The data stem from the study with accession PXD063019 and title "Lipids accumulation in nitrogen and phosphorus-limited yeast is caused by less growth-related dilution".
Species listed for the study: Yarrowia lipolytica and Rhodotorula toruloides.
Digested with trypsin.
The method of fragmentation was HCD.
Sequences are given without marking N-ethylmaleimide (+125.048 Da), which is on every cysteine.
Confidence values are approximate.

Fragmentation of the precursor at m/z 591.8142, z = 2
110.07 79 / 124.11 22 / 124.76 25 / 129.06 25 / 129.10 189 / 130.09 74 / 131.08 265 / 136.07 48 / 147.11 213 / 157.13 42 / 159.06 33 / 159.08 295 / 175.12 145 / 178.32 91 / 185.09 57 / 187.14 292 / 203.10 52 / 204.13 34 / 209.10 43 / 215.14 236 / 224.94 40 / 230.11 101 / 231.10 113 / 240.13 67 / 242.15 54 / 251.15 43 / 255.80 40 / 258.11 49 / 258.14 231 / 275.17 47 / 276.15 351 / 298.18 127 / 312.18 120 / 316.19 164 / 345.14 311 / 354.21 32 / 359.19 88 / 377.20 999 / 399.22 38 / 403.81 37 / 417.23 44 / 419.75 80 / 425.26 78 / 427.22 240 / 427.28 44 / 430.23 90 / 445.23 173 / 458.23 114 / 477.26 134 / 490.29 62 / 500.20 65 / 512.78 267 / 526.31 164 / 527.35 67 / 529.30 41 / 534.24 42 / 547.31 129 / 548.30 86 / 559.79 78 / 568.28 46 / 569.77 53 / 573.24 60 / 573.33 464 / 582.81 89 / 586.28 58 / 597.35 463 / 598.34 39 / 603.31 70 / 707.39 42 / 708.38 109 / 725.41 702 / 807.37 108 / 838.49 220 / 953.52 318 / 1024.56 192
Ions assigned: imm H 110.07, a2 131.08, b2 159.08, y1 175.12, TL-CO internal 187.14, TL internal 215.14, b3 230.11, IQ internal 242.15, LH internal 251.15, AAD internal 258.11, y2 312.18, b4 345.14, y7(2+) 419.75, y3 425.26, a5 430.23, b5 458.23, y8(2+) 477.26, y9(2+) 512.78, y4 526.31, y10(2+) 548.30, b6-H2O 568.28, prec-H2O(2+) 582.81, b6 586.28, y5 597.35, y6-H2O 707.39, y6-NH3 708.38, y6 725.41, y7 838.49, y8 953.52, y9 1024.56
Match: SAADIQATLHR [firm]
Modified residues: none
Molecular formula: C49H83N17O17
Intensity explained: 51%
Backbone bonds with an ion: 10 of 10
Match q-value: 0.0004
Taxon: Rhodotorula toruloides
Measured neutral mass: 1181.614 Da
Residues the ladder does not order: none